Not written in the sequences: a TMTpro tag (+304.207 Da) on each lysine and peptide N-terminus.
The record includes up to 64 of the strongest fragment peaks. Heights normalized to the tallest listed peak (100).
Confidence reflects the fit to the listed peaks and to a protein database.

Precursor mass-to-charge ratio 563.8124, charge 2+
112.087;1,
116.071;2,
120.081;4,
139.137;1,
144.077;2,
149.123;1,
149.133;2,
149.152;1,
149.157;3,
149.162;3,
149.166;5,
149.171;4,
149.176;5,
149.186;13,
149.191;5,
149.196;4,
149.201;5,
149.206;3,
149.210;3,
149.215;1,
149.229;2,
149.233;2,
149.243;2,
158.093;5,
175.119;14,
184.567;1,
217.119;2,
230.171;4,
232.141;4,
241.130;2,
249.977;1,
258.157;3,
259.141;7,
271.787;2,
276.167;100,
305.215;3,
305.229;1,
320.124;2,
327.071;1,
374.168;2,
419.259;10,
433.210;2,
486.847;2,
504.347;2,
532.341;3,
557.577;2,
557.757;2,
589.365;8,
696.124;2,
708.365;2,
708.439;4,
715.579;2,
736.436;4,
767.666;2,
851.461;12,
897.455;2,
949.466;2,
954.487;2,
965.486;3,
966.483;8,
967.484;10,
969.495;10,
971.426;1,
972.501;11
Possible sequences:
- NLGFDTR, probability 99%
Modified residues: only the fixed ones
Formula: C43[13C]7H80N12[15N]2O15
Error: -0.1 ppm
Intensity explained: 56%
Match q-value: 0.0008
Organism: Mus musculus
Assigned peaks: 175.12 -> y(1), 276.17 -> y(2), 708.37 -> y(6), 419.26 -> b(1), 532.34 -> b(2), 589.37 -> b(3), 736.44 -> b(4), 851.46 -> b(5), 158.09 -> y(1)-NH3, 258.16 -> y(2)-H2O, 259.14 -> y(2)-NH3, 374.17 -> y(3)-NH3, 504.35 -> a(2), 708.44 -> a(4), 320.12 -> int(GFD), 433.21 -> int(LGFD), 112.09 -> immonium R-NH3, 120.08 -> immonium F, 305.22 -> whole tag

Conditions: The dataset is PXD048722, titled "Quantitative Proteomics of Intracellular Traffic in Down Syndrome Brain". The biological source of the sample is Mus musculus. Conditions of this sample: strain: Ts65Dn x B6C3F1 offspring; material: cerebral cortex synaptic fraction; extract: Triton-insoluble synaptic fraction. Proteolysis was carried out with trypsin. What were the spectra measured on? Orbitrap Fusion.